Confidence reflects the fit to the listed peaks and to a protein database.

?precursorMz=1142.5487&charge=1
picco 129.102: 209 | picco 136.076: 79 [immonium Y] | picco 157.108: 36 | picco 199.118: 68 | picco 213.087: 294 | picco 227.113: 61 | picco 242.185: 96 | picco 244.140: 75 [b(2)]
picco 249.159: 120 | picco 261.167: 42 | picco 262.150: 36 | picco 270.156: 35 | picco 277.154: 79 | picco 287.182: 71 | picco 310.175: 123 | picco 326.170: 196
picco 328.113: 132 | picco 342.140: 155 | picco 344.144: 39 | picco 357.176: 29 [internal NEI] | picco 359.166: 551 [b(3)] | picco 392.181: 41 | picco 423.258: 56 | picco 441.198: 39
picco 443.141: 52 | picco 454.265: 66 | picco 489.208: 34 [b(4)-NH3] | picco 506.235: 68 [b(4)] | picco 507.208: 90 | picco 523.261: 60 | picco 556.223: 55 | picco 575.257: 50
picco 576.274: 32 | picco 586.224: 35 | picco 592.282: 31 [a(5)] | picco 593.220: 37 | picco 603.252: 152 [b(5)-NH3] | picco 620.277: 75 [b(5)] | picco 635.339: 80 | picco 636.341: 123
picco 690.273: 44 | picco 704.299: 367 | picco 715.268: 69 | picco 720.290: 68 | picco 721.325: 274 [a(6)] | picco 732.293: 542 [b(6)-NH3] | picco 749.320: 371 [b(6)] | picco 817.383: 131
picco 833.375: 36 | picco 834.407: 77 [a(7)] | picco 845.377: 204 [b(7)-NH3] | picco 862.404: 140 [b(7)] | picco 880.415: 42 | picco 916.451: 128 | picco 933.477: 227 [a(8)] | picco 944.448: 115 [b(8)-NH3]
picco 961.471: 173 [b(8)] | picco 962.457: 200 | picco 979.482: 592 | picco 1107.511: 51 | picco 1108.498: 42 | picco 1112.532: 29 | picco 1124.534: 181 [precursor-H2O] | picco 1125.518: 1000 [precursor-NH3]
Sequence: RSDFNEIVY 0.99
Monoisotopic mass: 1141.5404 Da; Error: +0.9 ppm; Backbone bonds with an ion: 7 of 8; Stretches of unproven order: R1-S2

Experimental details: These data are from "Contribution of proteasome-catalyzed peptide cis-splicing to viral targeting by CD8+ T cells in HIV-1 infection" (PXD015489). The analysed material came from Homo sapiens. Conditions of this sample: strain: C8166; material: T cell line cells; treatment: uninfected; extract: HLA class I-bound peptides (W6/32 immunoprecipitation). The peptides were measured without protease digestion. Instrument used: Orbitrap Fusion Lumos.